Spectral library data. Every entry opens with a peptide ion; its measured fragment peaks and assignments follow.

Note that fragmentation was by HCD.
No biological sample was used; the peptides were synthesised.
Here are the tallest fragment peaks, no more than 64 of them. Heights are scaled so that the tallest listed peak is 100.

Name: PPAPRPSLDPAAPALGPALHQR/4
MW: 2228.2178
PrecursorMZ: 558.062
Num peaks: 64
110.07 16 imm. H
120.08 27
127.09 5 int GP-CO
129.10 27
130.09 6
136.08 10
141.10 16 int PA-CO
147.11 13
155.08 7 int GP
169.10 25 int PA
173.13 6 int SL-CO
175.12 10 y_1
183.15 10
191.12 7
199.18 7
201.12 6 int SL
207.11 9
211.14 7
215.14 5
226.12 6 int GPA
240.13 11 int PAA
244.17 6
266.15 6 b_3
282.18 9 int PAL
303.18 6 y_2
339.20 7 int PALG
361.21 38 y_6^2
389.72 34 y_7^2
417.73 7
440.24 24 y_3
446.26 8 y_8^2
466.25 40 b_9^2
501.77 9
514.78 7 b_10^2
530.31 22 y_10^2
536.30 8
537.29 8
550.30 43 b_11^2
553.32 18 y_4
571.82 13
585.82 100 b_12^2
621.33 6
624.36 19 y_5
634.34 13 b_13^2
648.34 5
655.87 10
666.35 7 int PRPSLD
669.86 50 b_14^2
703.37 6
705.38 7
719.38 5
721.41 53 y_6
726.40 5 b_15^2
754.91 10 b_16^2
778.43 62 y_7
834.45 15
891.52 16 y_8
905.49 6
913.52 9
931.50 18 b_9
962.55 9 y_9
1059.61 11 y_10
1073.57 11
1170.63 14 b_12
Probability: 0.99

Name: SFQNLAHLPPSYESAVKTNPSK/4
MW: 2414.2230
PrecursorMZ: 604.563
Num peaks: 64
110.07 29 imm. H
120.08 61 imm. F
129.10 53 y_1-H2O
130.09 13 y_1-NH3
136.08 30 imm. Y
143.12 16 int AV-CO
147.11 26 y_1
157.10 11 y_3-H2O^2
159.08 9 int SA
162.09 8
171.11 12 int AV
175.12 8
183.15 8
185.09 10 int PS
199.18 13
201.12 11
207.11 100 a_2
213.09 13
228.13 11 int NL
229.12 13
235.11 16 b_2
251.15 13 int HL
322.19 9 int LAH
331.20 13 y_3
358.16 25
407.23 19
466.26 9 y_9^2
502.26 23 y_14^3
546.28 13 y_5
554.26 9
586.30 11
595.31 11
660.34 27
662.31 13
662.65 36
668.34 8
674.39 14 y_6
676.85 23
677.35 40
685.02 12 y_19^3
691.37 11
704.36 22 y_13^2
709.34 11
716.37 9
721.72 11
722.04 24
727.72 9 y_20^3
743.89 11 y_14-H2O^2
744.38 11 y_14-NH3^2
752.89 94 y_14^2
761.38 8
773.45 11 y_7
777.41 8
778.89 22
779.39 27
809.43 12 y_15^2
843.42 8
886.94 16
887.43 25
931.51 12 y_9
944.46 12
944.94 23
993.47 27
1060.56 8 y_10
Probability: 0.99

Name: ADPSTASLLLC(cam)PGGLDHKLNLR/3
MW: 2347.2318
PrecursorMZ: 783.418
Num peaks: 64
110.07 8 imm. H
120.08 15
129.10 20
133.04 11 imm. C(cam)
136.08 9
141.07 6
147.11 9
157.10 10 int PS-CO
159.08 7 a_2
159.09 6
167.08 7 int PS-H2O
173.13 6 int SL-CO
175.12 12 y_1
185.09 17 int PS
187.07 7 b_2
201.12 11 int SL
215.14 6
227.17 11 int LL
250.12 8
254.15 7
268.13 19 int PST-H2O
274.12 8 int LC(cam)
286.14 8 int PST
314.21 16 int SLL
339.17 9
357.18 11 int PSTA
387.21 6 int LLC(cam)
390.75 10 y_6^2
402.24 7 y_3
427.29 6 int SLLL
440.21 6 int PGGLD
454.19 6 b_5-H2O
515.33 11 y_4
521.27 6
539.28 7
557.30 10
561.82 8 y_10^2
601.34 7 y_11-H2O^2
610.35 75 y_11^2
643.42 11 y_5
654.36 7
670.37 8
681.36 11 y_12-H2O^2
681.85 21 y_12-NH3^2
690.36 53 y_12^2
721.40 8 y_20^3
721.72 6
746.91 28 y_13^2
765.43 6
780.49 32 y_6
803.45 29 y_14^2
859.99 13 y_15^2
895.50 9
903.51 23 y_16^2
939.02 16 y_17^2
989.56 12 y_18^2
990.04 9
1033.06 7 y_19^2
1065.60 6
1082.10 7
1122.62 12 y_10
1219.69 100 y_11
1379.72 30 y_12
1492.80 15 y_13
Probability: 0.99

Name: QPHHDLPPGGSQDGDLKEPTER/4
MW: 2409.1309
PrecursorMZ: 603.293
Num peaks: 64
110.07 38 imm. H
120.08 14
129.10 76
130.09 14
136.08 20
145.10 43
147.11 26
155.08 15
157.10 34
159.09 13
169.10 12
173.09 41
175.12 31 y_1
185.09 21
199.11 35
226.12 11 b_2
227.10 28
244.16 10
256.13 18
299.13 33 b_5-H2O^2
299.63 15 b_5-NH3^2
327.17 14 b_9^3
343.23 20
389.19 12
390.15 13 int HHD
404.20 11 b_7-H2O^2
446.24 11
483.21 11 b_4-NH3
502.26 62 y_4
503.25 15
503.75 21
539.93 10
542.23 11
553.28 38
590.28 10
597.25 19 b_5-H2O
598.24 53 b_5-NH3
617.80 30
631.31 34 y_5
632.34 16
634.37 16
647.31 17
653.32 33
681.83 89
683.33 16 y_19^3
710.33 16 b_6-H2O
711.33 29 b_6-NH3
728.34 11 b_6
731.43 24
732.34 100
744.85 20 y_14^2
759.40 26 y_6
761.35 15 y_21^3
767.87 41
793.37 36 y_15^2
811.32 18
818.40 74
872.49 18 y_7
918.44 11
974.49 18
975.48 11
989.46 14
1044.53 17 y_9
1159.56 13 y_10
Probability: 0.90

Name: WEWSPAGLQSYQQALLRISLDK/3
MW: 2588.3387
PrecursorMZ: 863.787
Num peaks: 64
130.07 8
147.11 2 y_1
159.09 21 imm. W
170.06 3
216.10 11
225.10 3
243.11 2
253.10 2
262.14 2 y_2
270.12 2
271.11 2
274.12 4 int WS
288.13 13 a_2
299.10 8
316.13 38 b_2
457.19 4
462.25 2 y_4
485.18 3
502.21 7 b_3
554.20 2
571.23 2 b_4-H2O
572.22 3
589.24 9 b_4
667.71 16
696.72 3 y_19^3
731.44 3 y_6
767.93 4 y_13^2
815.09 2
831.96 7 y_14^2
843.11 3
844.51 3
852.10 3
854.95 2
857.77 3 parent-H2O^3
858.12 5
858.44 5
888.50 2 y_15^2
917.01 14 y_16^2
928.01 7
937.01 2
952.53 7 y_17^2
955.96 2
956.47 3
957.61 2 y_8
971.52 2
992.06 4 y_18-H2O^2
992.55 6 y_18-NH3^2
993.04 3
1001.06 100 y_18^2
1028.63 2
1030.01 4
1035.56 2 y_19-H2O^2
1036.06 3 y_19-NH3^2
1044.57 52 y_19^2
1065.07 2
1128.61 3 y_20-H2O^2
1137.62 53 y_20^2
1156.69 2 y_10
1193.13 3 y_21-H2O^2
1202.14 8 y_21^2
1284.76 3 y_11
1534.84 2
1535.87 2
1662.91 2 y_14
Probability: 0.99